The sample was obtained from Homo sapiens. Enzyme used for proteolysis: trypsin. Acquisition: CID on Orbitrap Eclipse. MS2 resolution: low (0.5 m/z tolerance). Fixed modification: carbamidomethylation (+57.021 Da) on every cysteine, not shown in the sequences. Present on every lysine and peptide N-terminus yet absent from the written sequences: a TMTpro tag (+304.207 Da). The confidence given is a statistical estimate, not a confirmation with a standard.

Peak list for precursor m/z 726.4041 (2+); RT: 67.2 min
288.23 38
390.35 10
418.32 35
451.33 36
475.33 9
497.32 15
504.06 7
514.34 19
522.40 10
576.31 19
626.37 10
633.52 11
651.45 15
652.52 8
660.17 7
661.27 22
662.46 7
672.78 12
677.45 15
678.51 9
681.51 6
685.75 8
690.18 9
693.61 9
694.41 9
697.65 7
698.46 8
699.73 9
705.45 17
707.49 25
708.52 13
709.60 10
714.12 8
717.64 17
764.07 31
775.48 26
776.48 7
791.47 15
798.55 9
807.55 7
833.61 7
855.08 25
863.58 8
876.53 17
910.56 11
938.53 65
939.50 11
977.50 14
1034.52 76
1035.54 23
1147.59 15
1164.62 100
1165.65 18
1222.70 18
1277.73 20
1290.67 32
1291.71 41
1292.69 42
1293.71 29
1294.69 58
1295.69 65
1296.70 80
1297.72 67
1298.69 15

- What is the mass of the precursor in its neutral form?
  First m/z − 1.00728, then × 2: 1450.794 Da.

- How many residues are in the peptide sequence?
  9 residues long.

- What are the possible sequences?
  LGWNYPEIR, 99%

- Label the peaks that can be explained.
  288.23  y(2)
390.35  a(1)
418.32  b(1)
475.33  b(2)
497.32  y(4)-NH3
514.34  y(4)
633.52  a(3)
661.27  b(3)
662.46  b(3)+i
677.45  y(5)
678.51  y(5)+i
717.64  prec-H2O(2+)
775.48  b(4)
776.48  b(4)+i
791.47  y(6)
910.56  a(5)
938.53  b(5)
939.50  b(5)+i
977.50  y(7)
1034.52  y(8)
1147.59  b(7)-NH3
1164.62  b(7)
1165.65  b(7)+i
1277.73  b(8)

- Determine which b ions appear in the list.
  b1, b2, b3, b4, b5, b7 and b8.

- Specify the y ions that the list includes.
  y2, y4, y5, y6, y7 and y8.

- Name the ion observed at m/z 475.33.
  The ion observed at m/z 475.33 is b(2). It represents the first 2 residues (LG), charge 1+.

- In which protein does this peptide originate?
  Cyclic nucleotide-gated channel alpha-1 (CNGA1, P29973), residues 259 to 267.